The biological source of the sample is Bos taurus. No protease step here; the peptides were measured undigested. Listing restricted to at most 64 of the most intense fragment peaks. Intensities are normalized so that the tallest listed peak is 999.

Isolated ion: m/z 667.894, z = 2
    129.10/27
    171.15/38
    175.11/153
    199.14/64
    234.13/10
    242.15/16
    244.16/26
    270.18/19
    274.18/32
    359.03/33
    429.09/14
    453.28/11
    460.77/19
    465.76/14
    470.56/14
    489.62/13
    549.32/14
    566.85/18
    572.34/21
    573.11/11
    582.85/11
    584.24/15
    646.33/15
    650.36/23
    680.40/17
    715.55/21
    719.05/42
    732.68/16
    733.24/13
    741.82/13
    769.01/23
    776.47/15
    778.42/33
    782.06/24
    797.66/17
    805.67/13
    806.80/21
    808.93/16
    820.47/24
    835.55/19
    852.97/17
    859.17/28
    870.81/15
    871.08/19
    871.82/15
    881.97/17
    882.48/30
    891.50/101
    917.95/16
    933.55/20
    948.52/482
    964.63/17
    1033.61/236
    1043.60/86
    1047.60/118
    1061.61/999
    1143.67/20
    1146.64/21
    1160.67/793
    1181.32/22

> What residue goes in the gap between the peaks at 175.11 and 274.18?
The step is 99.07; valine (V) has residue mass 99.07 and matches it.

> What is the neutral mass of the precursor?
The neutral mass is 1333.773 Da, from (m/z − 1.00728) × 2.

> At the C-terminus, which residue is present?
Glycine, i.e. G.

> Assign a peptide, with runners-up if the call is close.
GALGTLHQLGIVVG
How sure: confident

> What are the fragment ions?
1061.61: b11, 1160.67: b12, 948.52: b10, 1033.61: a11, 175.11: y2, 891.50: b9, 1043.60: b11-H2O, 199.14: int VV, 171.15: int VV-CO, 778.42: b8, 274.18: y3, 650.36: b7, 270.18: int GIV, 242.15: b3, 465.76: b10-H2O^2+